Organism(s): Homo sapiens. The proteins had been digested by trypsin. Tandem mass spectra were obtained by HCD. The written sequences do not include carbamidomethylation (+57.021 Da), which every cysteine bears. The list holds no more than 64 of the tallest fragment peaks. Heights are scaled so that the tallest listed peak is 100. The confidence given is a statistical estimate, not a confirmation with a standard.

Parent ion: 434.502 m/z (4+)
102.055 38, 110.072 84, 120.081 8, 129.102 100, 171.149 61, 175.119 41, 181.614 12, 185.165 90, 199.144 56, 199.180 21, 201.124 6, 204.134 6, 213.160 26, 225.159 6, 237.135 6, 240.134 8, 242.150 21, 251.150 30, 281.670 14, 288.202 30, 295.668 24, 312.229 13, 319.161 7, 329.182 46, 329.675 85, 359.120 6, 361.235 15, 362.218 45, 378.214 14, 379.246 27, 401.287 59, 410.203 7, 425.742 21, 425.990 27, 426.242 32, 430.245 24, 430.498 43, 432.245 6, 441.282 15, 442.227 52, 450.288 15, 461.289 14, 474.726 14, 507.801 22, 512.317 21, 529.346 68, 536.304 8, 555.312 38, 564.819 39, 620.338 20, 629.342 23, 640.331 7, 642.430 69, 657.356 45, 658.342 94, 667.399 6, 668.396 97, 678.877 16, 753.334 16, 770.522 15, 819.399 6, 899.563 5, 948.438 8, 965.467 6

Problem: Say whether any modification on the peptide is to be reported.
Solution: No modifications to list.

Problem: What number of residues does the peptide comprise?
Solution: Peptide length = 14 residues.

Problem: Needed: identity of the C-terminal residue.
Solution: Arginine, symbol R.

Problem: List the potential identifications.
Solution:
  KLHVENDEKLQLLR 99%

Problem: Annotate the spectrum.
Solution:
E immonium	102.055
H immonium	110.072
y1	175.119
b3-17^2	181.614
b2-17	225.159
y2	288.202
b5-17^2	295.668
internal-END	359.120
b3-18	361.235
b3-17	362.218
b3	379.246
y3	401.287
b7-17^2	410.203
parent-17^4	430.245
parent-17^4 iso1	430.498
y7-18^2	441.282
y7^2	450.288
b4-17	461.289
b8-17^2	474.726
y8^2	507.801
y4-17	512.317
y4	529.346
y13^3	536.304
y9^2	564.819
y10-18^2	620.338
y10^2	629.342
y5	642.430
y11^2	678.877
y6	770.522
b7-17	819.399
y7	899.563
b8-17	948.438
b8	965.467

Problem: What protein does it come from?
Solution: RB1-inducible coiled-coil protein 1 (RB1CC1, Q8TDY2), residues 964 to 977.